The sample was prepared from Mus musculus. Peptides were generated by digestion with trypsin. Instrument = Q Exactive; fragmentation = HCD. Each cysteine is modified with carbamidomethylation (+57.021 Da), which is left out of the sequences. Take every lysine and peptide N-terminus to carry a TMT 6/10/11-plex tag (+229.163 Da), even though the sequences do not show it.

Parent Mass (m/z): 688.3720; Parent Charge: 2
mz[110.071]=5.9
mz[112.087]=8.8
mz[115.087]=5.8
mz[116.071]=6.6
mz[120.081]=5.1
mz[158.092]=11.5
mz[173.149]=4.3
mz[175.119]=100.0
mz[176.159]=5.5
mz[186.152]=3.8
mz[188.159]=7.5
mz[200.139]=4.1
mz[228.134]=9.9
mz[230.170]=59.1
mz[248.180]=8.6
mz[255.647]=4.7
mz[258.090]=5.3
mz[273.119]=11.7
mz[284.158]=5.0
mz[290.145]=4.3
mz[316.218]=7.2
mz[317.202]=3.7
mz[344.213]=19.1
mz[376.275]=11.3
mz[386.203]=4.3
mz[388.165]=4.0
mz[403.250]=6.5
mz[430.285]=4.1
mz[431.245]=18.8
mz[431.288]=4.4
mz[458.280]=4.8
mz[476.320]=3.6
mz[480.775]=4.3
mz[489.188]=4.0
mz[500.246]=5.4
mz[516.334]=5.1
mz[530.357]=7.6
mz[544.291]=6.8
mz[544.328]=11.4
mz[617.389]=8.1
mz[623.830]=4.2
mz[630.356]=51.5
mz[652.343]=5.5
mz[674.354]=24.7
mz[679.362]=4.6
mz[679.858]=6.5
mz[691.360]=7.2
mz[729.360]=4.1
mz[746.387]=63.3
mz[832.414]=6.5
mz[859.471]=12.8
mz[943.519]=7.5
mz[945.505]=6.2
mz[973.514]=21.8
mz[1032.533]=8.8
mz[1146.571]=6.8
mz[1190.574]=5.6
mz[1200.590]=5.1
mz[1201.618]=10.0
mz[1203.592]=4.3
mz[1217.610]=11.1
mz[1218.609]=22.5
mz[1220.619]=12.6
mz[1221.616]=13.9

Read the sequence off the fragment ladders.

Precursor m/z 688.3720 at 2+ works out to 1374.729 Da neutral mass.

The y series is read from the C-terminus and starts from water plus a proton (19.018):
y1 175.119: +156.101 = R
y2 290.145: +115.026 = D
y ion 630.356: +340.211 = an open gap
y ion 832.414: +202.058 = possibly A + M, or D + S (order not shown)
y ion 945.505: +113.091 = L/I
y ion 1032.533: +87.028 = S
How far from the last y ion to MH+? 343.20 = N with the terminal +229.16

b ladder from the N-terminus, baseline proton = 1.007:
b1 344.213: +343.206 = N with the terminal +229.16
b2 431.245: +87.032 = S
b3 544.328: +113.083 = L/I
b5 746.387: +202.059 = possibly A + M, or D + S (order not shown)
b6 859.471: +113.084 = L/I
b7 973.514: +114.043 = N
b9 1201.618: +228.104 = possibly D + L/I, or E + V, or M + P, or N + N (order not shown)
Delta mass, final b ion to full peptide (MH+ minus water): 156.11 = R

Joining the ladders at b 973.514 and y 290.145: 113.08 = L/I

So far the sequence reads NSL[202.059 Da]LNLDR, with masses in place of the unread parts. Leu and Ile weigh the same, so both are written L.

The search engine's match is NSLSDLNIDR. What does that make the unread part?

The gap of 202.059 is SD, calculated 202.059.
The whole peptide comes to 1374.731 Da, against 1374.729 measured.

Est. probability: 99%
Ions assigned:
imm(R-NH3): 112.09
y_1-NH3: 158.09
y_1: 175.12
internal LN-CO: 200.14
internal LN: 228.13
tag ion: 230.17
y_2-NH3: 273.12
y_2: 290.15
a_1: 316.22
b_1: 344.21
y_3-NH3: 386.20
a_2: 403.25
b_2: 431.25
y_4-NH3: 500.25
a_3: 516.33
b_3: 544.33
y_5: 630.36
p-H2O^2: 679.36
p-NH3^2: 679.86
b_5-NH3: 729.36
b_5: 746.39
y_7: 832.41
b_6: 859.47
y_8: 945.51
b_7: 973.51
y_9: 1032.53
b_9: 1201.62